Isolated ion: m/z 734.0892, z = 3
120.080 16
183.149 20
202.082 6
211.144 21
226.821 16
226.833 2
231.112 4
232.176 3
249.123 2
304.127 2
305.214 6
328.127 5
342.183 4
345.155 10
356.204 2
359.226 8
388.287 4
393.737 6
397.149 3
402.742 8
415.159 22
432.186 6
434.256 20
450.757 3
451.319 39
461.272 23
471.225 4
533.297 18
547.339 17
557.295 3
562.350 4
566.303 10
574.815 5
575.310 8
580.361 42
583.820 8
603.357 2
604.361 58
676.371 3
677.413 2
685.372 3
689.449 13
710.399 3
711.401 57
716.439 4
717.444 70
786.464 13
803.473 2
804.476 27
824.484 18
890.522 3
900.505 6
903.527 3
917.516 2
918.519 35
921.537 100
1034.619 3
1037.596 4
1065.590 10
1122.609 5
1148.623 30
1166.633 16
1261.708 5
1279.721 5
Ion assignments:
y1 +K[+304.2071]: 451.32
y2 +E: 580.36
y3 +M: 711.40
y3^2+: 356.20
y4 +L: 824.48
y5 +P: 921.54
y5^2+: 461.27
y6 +I: 1034.62
b1 +[+304.2071]-E: 434.26
b2 +I: 547.34
b3 +G: 604.36
b4 +I: 717.44
b5 +S: 804.48
b6 +N: 918.52
b7 +F: 1065.59
b8 +T: 1166.63
b9 +I: 1279.72
y2-H2O: 562.35
y5-H2O: 903.53
b5-H2O: 786.46
b6-H2O: 900.51
b8-H2O: 1148.62
b9-H2O: 1261.71
a4: 689.45
a6: 890.52
a7: 1037.60
internal IP-CO: 183.15
internal SN: 202.08
internal IP: 211.14
internal FT-H2O: 231.11
internal FT: 249.12
internal PLM: 342.18
internal PLME: 471.23
imm(F): 120.08
cleaved tag: 305.21
Proposed peptide: [+304.2071]-EIGISNFTIPLMEK[+304.2071]
P(correct): 99%
PTMs: a TMTpro tag on the N-terminus and a TMTpro tag on K14; Elemental formula: C88[13C]14H168N18[15N]4O28S; Monoisotopic mass: 2199.2470 Da; Mass error: -0.6 ppm; Cleavages seen: 13 of 13; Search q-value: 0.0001; Order taken from the database: none

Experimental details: The digestion used trypsin. The experiment used Orbitrap Fusion Lumos as its mass spectrometer.